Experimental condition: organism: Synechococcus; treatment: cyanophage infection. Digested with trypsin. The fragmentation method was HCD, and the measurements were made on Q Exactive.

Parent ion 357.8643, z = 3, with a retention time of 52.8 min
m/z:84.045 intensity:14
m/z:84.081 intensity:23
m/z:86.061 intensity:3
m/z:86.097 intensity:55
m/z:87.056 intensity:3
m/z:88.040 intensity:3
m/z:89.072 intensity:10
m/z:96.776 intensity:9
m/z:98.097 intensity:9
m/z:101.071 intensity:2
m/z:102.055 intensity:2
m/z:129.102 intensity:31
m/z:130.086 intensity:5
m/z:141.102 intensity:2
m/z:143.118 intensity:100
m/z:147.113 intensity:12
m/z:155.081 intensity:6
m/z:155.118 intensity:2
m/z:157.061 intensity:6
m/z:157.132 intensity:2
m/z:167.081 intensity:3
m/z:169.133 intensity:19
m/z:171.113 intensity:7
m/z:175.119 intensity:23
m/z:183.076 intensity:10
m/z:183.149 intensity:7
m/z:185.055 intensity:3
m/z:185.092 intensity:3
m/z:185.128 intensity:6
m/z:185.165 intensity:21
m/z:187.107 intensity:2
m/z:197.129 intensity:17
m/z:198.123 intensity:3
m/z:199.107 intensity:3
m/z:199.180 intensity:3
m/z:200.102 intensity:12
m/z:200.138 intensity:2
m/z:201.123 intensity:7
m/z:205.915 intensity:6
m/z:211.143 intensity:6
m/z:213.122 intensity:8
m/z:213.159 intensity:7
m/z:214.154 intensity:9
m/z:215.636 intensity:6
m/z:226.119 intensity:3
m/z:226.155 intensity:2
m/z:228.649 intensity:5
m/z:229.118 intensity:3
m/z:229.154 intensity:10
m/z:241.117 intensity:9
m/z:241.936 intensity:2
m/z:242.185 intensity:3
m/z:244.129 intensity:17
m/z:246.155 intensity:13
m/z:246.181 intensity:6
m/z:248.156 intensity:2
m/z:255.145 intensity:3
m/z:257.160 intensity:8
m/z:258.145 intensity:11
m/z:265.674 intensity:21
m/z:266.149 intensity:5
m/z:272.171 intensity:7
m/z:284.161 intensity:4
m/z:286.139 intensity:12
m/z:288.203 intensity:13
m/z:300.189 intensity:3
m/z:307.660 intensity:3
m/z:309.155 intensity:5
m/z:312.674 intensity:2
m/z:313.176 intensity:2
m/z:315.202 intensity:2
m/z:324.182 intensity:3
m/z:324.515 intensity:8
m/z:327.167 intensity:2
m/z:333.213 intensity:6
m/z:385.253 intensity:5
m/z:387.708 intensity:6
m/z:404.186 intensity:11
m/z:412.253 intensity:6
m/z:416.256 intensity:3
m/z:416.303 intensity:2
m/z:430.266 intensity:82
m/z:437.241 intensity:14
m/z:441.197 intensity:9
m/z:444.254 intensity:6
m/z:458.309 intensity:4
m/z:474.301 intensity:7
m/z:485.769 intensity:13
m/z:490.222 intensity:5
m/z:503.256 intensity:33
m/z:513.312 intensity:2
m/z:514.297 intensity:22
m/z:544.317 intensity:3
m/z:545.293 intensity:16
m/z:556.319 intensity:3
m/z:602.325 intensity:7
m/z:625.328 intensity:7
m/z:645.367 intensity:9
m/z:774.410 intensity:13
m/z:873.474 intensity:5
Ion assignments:
  84.045 imm(E-H2O)
  84.081 imm(K-NH3)
  86.097 imm(L/I)
  87.056 imm(N)
  88.040 imm(D)
  102.055 imm(E)
  171.113 a2
  175.119 y1
  199.107 b2
  200.138 y3-NH3²⁺
  257.160 y4-NH3²⁺
  265.674 y4²⁺
  288.203 y2
  324.182 y8³⁺
  387.708 y6²⁺
  437.241 y7²⁺
  441.197 int PVED
  485.769 y8²⁺
  513.312 y4-NH3
  645.367 y5
  774.410 y6
  873.474 y7
Peptide matches:
* TPVEDNKLR (very strong)
Mods: none
Calculated monoisotopic mass: 1070.5720 Da
Precursor mass error: -0.9 ppm
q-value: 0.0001
Observed mass: 1070.571 Da